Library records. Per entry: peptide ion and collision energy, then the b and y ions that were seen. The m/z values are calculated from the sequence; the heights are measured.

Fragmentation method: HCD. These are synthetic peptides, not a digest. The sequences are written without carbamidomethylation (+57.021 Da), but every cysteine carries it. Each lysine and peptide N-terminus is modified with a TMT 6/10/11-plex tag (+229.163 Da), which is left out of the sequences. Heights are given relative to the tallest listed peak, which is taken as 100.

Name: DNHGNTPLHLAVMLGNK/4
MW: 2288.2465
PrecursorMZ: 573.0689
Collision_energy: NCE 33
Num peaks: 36
245.663 2 y2++
298.653 5 b3++
327.164 4 b4++
330.716 3 y4++
345.197 6 b1
376.276 37 y1
384.185 4 b5++
396.236 1 y5++
404.576 7 y9+++
405.874 47 b9+++
434.709 7 b6++
443.568 42 b10+++
459.240 3 b2
467.247 100 b11+++
483.236 1 b7++
490.319 20 y2
500.270 44 b12+++
539.778 28 b8++
543.951 3 b13+++
547.340 91 y3
565.326 1 y14+++
596.299 2 b3
606.360 10 y9++
608.307 39 b9++
660.424 35 y4
664.849 20 b10++
700.368 43 b11++
749.902 46 b12++
791.465 21 y5
815.422 12 b13++
847.485 2 y14++
868.411 2 b6
890.533 8 y6
900.475 2 b15++
961.570 6 y7
1078.548 4 b8

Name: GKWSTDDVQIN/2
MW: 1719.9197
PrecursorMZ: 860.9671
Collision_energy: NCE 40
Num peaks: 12
133.061 9 y1
246.145 3 y2
287.192 2 b1
509.808 2 b5++
567.321 20 b6++
624.835 100 b7++
644.450 3 b2
674.369 8 b8++
738.398 6 b9++
830.529 1 b3
1133.635 2 b6
1248.662 7 b7

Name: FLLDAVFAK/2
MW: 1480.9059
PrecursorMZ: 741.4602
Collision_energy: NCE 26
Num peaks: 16
376.276 29 y1
377.239 33 b1
447.313 26 y2
490.323 33 b2
594.381 50 y3
603.407 31 b3
693.450 22 y4
718.434 100 b4
764.487 93 y5
789.471 23 b5
879.514 35 y6
888.539 33 b6
992.598 22 y7
1035.608 14 b7
1105.682 19 y8
1106.645 22 b8

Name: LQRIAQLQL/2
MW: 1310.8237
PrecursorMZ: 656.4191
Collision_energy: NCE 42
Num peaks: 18
132.102 11 y1
260.160 13 y2
343.254 31 b1
370.753 7 b4++
373.245 3 y3
406.271 22 b5++
470.301 100 b6++
471.313 23 b2
501.303 1 y4
526.843 29 b7++
590.872 25 b8++
627.414 10 b3
740.498 3 b4
811.535 18 b5
841.525 4 y7
939.594 21 b6
969.584 12 y8
1052.678 7 b7

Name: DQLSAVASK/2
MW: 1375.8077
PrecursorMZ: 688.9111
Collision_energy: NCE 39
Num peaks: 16
345.197 100 b1
376.276 48 y1
463.308 60 y2
473.256 85 b2
534.345 83 y3
586.340 48 b3
633.413 38 y4
673.372 47 b4
704.450 30 y5
744.409 57 b5
791.482 52 y6
843.477 44 b6
904.567 19 y7
914.514 24 b7
1001.547 8 b8
1032.625 14 y8

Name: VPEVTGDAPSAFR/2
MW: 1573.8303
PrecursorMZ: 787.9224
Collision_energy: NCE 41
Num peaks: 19
175.119 16 y1
322.187 3 y2
329.239 38 b1
393.224 3 y3
426.291 1 b2
480.257 2 y4
555.334 10 b3
577.309 14 y5
648.346 100 y6
654.402 7 b4
755.450 2 b5
763.373 3 y7
820.395 7 y8
921.442 10 y9
927.498 14 b7
998.536 6 b8
1020.511 12 y10
1149.553 5 y11
1246.606 48 y12

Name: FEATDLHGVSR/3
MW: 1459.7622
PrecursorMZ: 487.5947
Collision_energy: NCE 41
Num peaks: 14
175.119 50 y1
262.151 7 y2
278.154 41 y5++
361.219 8 y3
377.239 20 b1
418.241 100 y4
506.281 46 b2
522.272 4 b7++
555.300 25 y5
577.318 28 b3
668.384 6 y6
678.366 9 b4
793.393 75 b5
906.477 4 b6

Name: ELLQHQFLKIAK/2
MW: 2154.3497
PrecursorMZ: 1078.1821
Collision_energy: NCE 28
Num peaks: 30
359.213 45 b1
376.276 63 y1
447.313 53 y2
472.297 59 b2
560.397 38 y3
585.381 89 b3
653.437 11 y7++
713.440 100 b4
721.966 37 y8++
785.995 24 y9++
798.487 52 b9++
842.537 25 y10++
850.498 53 b5
855.029 48 b10++
890.548 43 b11++
899.079 51 y11++
917.655 49 y4
978.557 55 b6
1030.739 42 y5
1125.625 36 b7
1177.807 70 y6
1238.709 35 b8
1305.866 70 y7
1442.925 75 y8
1570.983 38 y9
1595.967 30 b9
1684.067 21 y10
1709.051 21 b10
1780.089 22 b11
1797.151 11 y11

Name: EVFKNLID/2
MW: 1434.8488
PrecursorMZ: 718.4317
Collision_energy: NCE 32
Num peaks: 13
359.213 16 b1
458.281 10 b2
481.807 10 b4++
538.829 32 b5++
539.329 12 y7++
595.371 94 b6++
605.350 6 b3
651.913 100 b7++
831.514 9 y5
962.608 3 b4
978.582 14 y6
1076.651 3 b5
1077.651 14 y7

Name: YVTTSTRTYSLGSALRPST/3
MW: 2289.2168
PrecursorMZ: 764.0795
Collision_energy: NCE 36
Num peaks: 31
207.098 15 y2
304.150 85 y3
393.234 100 b1
460.251 15 y4
492.302 54 b2
519.793 46 b7++
570.317 8 b8++
573.336 8 y5
593.350 46 b3
644.373 15 y6
651.848 8 b9++
694.397 38 b4
695.364 31 b10++
704.881 8 y13++
731.405 31 y7
751.906 15 b11++
780.417 31 b12++
781.429 38 b5
788.426 85 y8
823.933 77 b13++
849.444 15 y16++
859.452 69 b14++
882.477 15 b6
899.968 23 y17++
901.510 38 y9
915.994 38 b15++
949.503 38 y18++
988.542 46 y10
994.044 8 b16++
1151.605 31 y11
1252.653 31 y12

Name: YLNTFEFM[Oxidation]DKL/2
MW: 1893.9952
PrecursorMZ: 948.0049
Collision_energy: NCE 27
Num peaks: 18
393.234 37 b1
489.360 100 y2
506.318 31 b2
604.387 8 y3
620.361 19 b3
721.408 15 b4
751.422 7 y4
868.477 14 b5
882.458 46 b10++
898.491 13 y5
997.519 22 b6
1027.533 9 y6
1144.588 6 b7
1174.602 10 y7
1275.649 9 y8
1389.692 11 y9
1406.650 21 b9
1502.776 10 y10

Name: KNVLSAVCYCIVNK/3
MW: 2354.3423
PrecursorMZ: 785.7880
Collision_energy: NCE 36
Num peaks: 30
351.239 8 b2++
376.276 52 y1
400.773 23 b3++
457.315 32 b4++
490.319 69 y2
500.831 67 b5++
536.350 100 b6++
585.884 65 b7++
587.428 5 b1
589.387 76 y3
665.899 60 b8++
701.471 5 b2
702.471 38 y4
747.431 18 b9++
800.539 9 b3
827.446 27 b10++
827.947 15 y12++
862.502 41 y5
883.989 6 b11++
913.624 11 b4
933.523 4 b12++
1000.656 15 b5
1025.565 25 y6
1071.693 20 b6
1170.761 18 b7
1185.596 29 y7
1284.664 8 y8
1330.792 6 b8
1355.701 4 y9
1442.733 4 y10